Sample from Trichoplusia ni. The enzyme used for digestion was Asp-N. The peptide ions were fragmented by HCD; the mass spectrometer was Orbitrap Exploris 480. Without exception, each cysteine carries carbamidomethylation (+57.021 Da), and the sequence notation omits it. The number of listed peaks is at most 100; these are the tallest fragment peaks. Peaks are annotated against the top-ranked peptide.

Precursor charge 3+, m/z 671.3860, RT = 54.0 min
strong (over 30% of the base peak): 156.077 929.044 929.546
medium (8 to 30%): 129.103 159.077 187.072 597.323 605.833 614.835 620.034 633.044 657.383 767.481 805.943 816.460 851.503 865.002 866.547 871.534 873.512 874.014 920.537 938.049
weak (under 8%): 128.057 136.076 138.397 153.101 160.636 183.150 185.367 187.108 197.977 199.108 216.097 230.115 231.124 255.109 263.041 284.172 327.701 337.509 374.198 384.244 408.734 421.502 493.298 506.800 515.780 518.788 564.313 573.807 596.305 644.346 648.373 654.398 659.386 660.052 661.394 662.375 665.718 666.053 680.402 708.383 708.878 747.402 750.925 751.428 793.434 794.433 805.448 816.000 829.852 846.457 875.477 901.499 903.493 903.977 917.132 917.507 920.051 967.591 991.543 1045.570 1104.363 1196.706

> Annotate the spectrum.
{"y1": 156.08, "a2": 187.11, "int(TP)": 199.11, "int(TQ)": 230.12, "y2": 284.17, "b6(2+)": 327.70, "b7(2+)": 384.24, "y7(2+)": 408.73, "int(RAHK)": 493.30, "y10(2+)": 573.81, "y11-NH3(2+)": 614.84, "y17(3+)": 633.04, "y5": 648.37, "b6": 654.40, "int(PARAHK)": 661.39, "precursor-NH3(3+)": 665.72, "precursor-NH3(3+) iso1": 666.05, "b7": 767.48, "y7": 816.46, "b16(2+)": 865.00, "b8": 866.55, "y8": 917.51, "b17-H2O(2+)": 920.05, "b17-NH3(2+)": 920.54, "b17(2+)": 929.04, "b17(2+) iso1": 929.55, "b9": 967.59, "y9": 1045.57, "b11": 1196.71}

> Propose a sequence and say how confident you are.
DVGRLLIVTQTPARAHKH, confident, 99%